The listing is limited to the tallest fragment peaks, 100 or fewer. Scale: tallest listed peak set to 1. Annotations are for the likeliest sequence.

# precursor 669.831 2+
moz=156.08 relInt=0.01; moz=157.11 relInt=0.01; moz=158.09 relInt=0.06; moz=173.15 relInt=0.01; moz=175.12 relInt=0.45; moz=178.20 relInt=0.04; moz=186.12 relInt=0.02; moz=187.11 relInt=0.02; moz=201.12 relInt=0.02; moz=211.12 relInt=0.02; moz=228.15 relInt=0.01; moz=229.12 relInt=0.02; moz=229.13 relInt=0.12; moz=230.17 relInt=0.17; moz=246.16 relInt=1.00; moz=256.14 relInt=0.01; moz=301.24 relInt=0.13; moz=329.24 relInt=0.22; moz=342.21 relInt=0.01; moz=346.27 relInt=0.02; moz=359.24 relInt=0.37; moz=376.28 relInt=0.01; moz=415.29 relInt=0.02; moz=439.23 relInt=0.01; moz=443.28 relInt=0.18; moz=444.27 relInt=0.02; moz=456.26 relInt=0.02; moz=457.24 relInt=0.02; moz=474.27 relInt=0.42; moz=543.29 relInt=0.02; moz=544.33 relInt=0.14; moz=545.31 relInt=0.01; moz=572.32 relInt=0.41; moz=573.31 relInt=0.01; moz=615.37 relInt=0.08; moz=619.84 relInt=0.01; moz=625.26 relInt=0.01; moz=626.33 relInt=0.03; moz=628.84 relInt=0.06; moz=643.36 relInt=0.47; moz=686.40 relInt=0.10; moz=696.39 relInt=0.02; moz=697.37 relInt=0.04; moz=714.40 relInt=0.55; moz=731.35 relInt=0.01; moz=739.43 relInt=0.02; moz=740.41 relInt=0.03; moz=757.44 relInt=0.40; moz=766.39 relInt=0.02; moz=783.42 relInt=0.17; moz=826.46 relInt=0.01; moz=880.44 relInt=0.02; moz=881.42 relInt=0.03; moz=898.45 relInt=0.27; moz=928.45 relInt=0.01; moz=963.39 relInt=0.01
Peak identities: [(175.12, "y1"), (246.16, "y2"), (359.24, "y3"), (474.27, "y4"), (625.26, "y5"), (329.24, "b1"), (443.28, "b2"), (572.32, "b3"), (643.36, "b4"), (714.40, "b5"), (157.11, "y1-18"), (158.09, "y1-17"), (228.15, "y2-18"), (229.13, "y2-17"), (342.21, "y3-17"), (456.26, "y4-18"), (457.24, "y4-17"), (626.33, "b4-17"), (696.39, "b5-18"), (697.37, "b5-17"), (963.39, "b7-17"), (301.24, "a1"), (415.29, "a2"), (544.33, "a3"), (615.37, "a4"), (686.40, "a5"), (201.12, "internal-DI-28"), (229.12, "internal-DI"), (230.17, "intact tag")]
ID: [+229.1629]-VNEAAC[+47.9847]DIAR (probable)
Molecular formula: C50[13C]4H92N15[15N]O21S
Share of listed intensity explained: 79%

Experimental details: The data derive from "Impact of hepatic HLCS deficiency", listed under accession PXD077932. The origin of the sample is Mus musculus. Recorded for this sample: run type: fraction series; material: liver; genotype: Hlcs floxed; time: 24 h fasted; tmt mix: eGFP-injected control and iCre-injected Hlcs liver knockout; fraction: 9. Cleaved with trypsin. Acquisition: HCD on Orbitrap Fusion Lumos.